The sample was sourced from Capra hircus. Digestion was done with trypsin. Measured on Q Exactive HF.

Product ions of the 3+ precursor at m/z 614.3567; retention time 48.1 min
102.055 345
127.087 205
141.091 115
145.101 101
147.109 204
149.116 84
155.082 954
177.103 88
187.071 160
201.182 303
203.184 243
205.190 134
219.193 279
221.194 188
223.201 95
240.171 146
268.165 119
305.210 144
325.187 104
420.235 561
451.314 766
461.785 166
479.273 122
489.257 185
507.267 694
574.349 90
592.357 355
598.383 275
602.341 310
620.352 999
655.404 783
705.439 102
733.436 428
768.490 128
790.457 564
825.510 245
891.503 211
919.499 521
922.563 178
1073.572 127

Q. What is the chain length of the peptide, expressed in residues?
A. 12 residues.

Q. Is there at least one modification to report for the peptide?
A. Yes, as follows: an iTRAQ 8-plex tag on the N-terminus and an iTRAQ 8-plex tag on K12.

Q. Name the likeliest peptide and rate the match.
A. [iTRAQ8plex]-DSLLGEPGLGFK[iTRAQ8plex] (99%)

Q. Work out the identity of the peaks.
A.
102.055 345 E immonium
127.087 205 internal PG-CO
141.091 115 ?
145.101 101 ?
147.109 204 ?
149.116 84 ?
155.082 954 internal PG
177.103 88 ?
187.071 160 internal GE
201.182 303 ?
203.184 243 ?
205.190 134 ?
219.193 279 ?
221.194 188 ?
223.201 95 ?
240.171 146 ?
268.165 119 internal PGL
305.210 144 intact tag
325.187 104 internal PGLG
420.235 561 b1
451.314 766 y1
461.785 166 y6^2
479.273 122 a2
489.257 185 b2-H2O
507.267 694 b2
574.349 90 ?
592.357 355 a3
598.383 275 y2
602.341 310 b3-H2O
620.352 999 b3
655.404 783 y3
705.439 102 a4
733.436 428 b4
768.490 128 y4
790.457 564 b5
825.510 245 y5
891.503 211 a6
919.499 521 b6
922.563 178 y6
1073.572 127 b8